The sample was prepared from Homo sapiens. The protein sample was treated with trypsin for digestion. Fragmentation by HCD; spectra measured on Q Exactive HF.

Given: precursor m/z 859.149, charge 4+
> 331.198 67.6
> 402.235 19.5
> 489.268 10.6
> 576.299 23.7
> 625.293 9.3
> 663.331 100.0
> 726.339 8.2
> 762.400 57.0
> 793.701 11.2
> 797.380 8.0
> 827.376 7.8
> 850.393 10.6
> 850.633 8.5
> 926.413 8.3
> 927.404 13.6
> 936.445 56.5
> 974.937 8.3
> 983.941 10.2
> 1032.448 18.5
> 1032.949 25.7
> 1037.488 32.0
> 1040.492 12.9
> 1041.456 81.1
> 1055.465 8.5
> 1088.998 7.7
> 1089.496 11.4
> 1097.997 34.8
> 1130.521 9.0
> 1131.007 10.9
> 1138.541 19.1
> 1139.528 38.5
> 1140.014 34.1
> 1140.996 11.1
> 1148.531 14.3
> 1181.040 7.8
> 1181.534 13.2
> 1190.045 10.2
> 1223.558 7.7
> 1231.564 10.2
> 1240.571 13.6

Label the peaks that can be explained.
{"y(3)": 331.198, "y(4)": 402.235, "y(5)": 489.268, "y(6)": 576.299, "b(6)": 625.293, "y(7)": 663.331, "b(7)": 726.339, "y(8)": 762.400, "y(23) 3+": 793.701, "b(8)": 797.380, "b(9)": 926.413, "b(18) 2+": 927.404, "y(9)": 936.445, "b(19)-H2O 2+": 974.937, "b(19) 2+": 983.941, "b(20)-H2O 2+": 1032.448, "b(20)-NH3 2+": 1032.949, "y(10)": 1037.488, "b(20) 2+": 1041.456, "b(10)": 1055.465, "y(21) 2+": 1088.998, "b(21)-NH3 2+": 1089.496, "b(21) 2+": 1097.997, "y(22)-H2O 2+": 1130.521, "y(11)": 1138.541, "y(22) 2+": 1139.528, "b(22)-NH3 2+": 1140.014, "b(22) 2+": 1148.531, "y(23)-H2O 2+": 1181.040, "y(23)-NH3 2+": 1181.534, "y(23) 2+": 1190.045, "b(24)-H2O 2+": 1240.571}

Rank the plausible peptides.
EVTSAHTAEETTGNNHSSLDLTTTC(+71.04)VSSSAPSK (prob. 0.90)

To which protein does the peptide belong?
Forkhead box protein P1 (FOXP1, Q9H334), residues 234 to 266.

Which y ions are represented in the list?
y3, y4, y5, y6, y7, y8, y9, y10, y11, y21, y22 and y23.